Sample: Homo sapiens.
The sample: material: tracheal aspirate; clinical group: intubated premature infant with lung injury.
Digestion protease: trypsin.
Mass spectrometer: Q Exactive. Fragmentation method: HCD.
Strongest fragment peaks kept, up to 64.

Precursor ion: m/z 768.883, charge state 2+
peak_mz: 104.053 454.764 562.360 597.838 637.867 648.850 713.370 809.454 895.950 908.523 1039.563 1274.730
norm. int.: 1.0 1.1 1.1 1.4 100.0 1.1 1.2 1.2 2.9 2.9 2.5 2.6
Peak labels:
mz,ion
809.45,b7
908.52,b8
454.76,b8++
1039.56,b9
104.05,imm(M)
Leading candidate: LVRPEVDVMC[Carbamidomethyl]TAF
Estimated confidence: 85%
Elemental formula: C67H109N17O20S2; Matched intensity: 7%; Bonds covered: 3 of 12; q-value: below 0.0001; Protein: Albumin (ALB, P02768); Residues: 139-151; Species: Homo sapiens; Precursor neutral mass: 1535.751 Da; Stretches of unproven order: L1-D7, C10-F13